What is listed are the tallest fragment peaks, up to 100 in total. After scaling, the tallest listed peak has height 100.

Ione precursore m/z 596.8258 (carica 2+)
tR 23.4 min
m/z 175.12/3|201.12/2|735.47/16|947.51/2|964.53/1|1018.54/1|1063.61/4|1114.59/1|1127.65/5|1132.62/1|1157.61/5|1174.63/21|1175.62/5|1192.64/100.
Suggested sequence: EVNDKRYLR
ID confidence: 99%
Elemental formula: C51H85N17O16; Precursor error: +0.9 ppm; Explained intensity: 78%; Cleavages seen: 4 of 8; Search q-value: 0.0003; Species: Homo sapiens; Precursor neutral mass: 1191.637 Da
Matched peaks:
mz,ion
1192.64,precursor
735.47,y5
1063.61,y8
175.12,y1
947.51,y7-NH3
201.12,a2
1018.54,b8
964.53,y7

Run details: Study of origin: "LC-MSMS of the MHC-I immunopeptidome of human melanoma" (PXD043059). Taxonomy: Homo sapiens. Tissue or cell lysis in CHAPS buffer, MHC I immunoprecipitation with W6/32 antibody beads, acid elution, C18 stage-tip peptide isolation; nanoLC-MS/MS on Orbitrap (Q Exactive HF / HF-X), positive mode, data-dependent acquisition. Sample details: extract: MHC class I immunoprecipitated peptides. No protease was added before measurement.